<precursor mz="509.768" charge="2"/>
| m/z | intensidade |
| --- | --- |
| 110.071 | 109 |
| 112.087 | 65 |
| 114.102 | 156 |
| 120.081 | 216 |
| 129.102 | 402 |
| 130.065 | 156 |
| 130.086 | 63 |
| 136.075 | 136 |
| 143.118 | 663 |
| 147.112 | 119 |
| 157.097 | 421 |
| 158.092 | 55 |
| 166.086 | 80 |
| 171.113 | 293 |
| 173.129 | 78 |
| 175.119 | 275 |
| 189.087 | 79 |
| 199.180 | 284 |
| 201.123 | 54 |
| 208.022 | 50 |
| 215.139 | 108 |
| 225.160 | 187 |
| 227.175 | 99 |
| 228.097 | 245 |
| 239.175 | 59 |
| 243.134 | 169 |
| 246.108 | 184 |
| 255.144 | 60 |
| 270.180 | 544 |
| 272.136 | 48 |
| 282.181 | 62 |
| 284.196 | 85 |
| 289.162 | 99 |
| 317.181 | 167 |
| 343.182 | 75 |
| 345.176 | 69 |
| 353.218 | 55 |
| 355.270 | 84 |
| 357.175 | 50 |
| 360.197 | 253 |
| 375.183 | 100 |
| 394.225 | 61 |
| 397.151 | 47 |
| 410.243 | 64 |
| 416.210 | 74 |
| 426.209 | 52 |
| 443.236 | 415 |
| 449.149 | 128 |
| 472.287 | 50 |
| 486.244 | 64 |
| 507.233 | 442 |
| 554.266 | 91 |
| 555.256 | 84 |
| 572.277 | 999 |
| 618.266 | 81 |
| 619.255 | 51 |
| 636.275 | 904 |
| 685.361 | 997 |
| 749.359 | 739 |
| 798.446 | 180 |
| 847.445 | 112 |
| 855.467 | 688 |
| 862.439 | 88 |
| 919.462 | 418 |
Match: VGLLEM[Oxidation]ANR
Assignment confidence: good, 90%
Modifications: oxidation on M6; Chemical formula: C42H75N13O14S; Calculated mass: 1017.5277 Da; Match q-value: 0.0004
Marked peaks:
175.119  y(1)
289.162  y(2)
360.197  y(3)
507.233  y(4)
636.275  y(5)
749.359  y(6)
375.183  y(6)++
862.439  y(7)
919.462  y(8)
157.097  b(2)
270.180  b(3)
158.092  y(1)-NH3
272.136  y(2)-NH3
443.236  y(4)-CH4SO
572.277  y(5)-CH4SO
618.266  y(5)-H2O
685.361  y(6)-CH4SO
343.182  y(6)-CH4SO++
798.446  y(7)-CH4SO
855.467  y(8)-CH4SO
129.102  a(2)
284.196  int. GLL
112.087  R-NH3 immonium

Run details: The proteins underwent trypsin digestion. These are HCD spectra acquired on Q Exactive.